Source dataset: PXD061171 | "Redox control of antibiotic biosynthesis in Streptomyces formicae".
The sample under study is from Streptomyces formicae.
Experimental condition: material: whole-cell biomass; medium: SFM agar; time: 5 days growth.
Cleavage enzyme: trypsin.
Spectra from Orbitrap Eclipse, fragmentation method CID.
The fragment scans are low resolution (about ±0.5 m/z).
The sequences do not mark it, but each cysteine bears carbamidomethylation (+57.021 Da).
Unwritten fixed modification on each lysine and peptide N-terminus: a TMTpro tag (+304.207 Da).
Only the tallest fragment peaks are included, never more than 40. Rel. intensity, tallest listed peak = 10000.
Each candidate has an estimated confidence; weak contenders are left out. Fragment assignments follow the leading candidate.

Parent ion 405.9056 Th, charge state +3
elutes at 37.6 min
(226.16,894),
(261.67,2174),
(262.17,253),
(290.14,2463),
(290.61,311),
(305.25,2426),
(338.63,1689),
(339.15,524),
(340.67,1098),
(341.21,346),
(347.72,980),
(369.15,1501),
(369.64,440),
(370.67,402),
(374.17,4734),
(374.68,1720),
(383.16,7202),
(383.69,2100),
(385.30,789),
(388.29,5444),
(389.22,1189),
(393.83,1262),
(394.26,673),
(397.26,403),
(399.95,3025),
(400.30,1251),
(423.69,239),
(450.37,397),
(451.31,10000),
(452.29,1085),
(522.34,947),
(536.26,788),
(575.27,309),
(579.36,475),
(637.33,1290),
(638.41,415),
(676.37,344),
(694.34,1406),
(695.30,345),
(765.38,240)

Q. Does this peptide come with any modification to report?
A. Yes. To be listed: oxidation on M3.

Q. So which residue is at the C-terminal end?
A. That is lysine (K).

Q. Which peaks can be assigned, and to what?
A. 226.16 y1++, 261.67 y2++, 290.14 y3++, 338.63 b5-H2O++, 347.72 b5++, 374.17 b6-H2O++, 383.16 b6++, 399.95 parent-H2O+++, 451.31 y1+, 452.29 y1+ 13C, 522.34 y2+, 579.36 y3+, 637.33 b4+, 638.41 b4+ 13C, 676.37 b5-H2O+, 694.34 b5+, 695.30 b5+ 13C, 765.38 b6+

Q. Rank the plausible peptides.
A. GAM(ox)GGAK
Estimated probability: 0.90
Alternative assignments: n/a

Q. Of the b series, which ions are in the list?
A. b4, b5 and b6.

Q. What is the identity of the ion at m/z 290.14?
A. mz=290.14; ion=y3++; description=the last 3 residues (GAK), charge 2+

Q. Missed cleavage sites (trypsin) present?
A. No, none.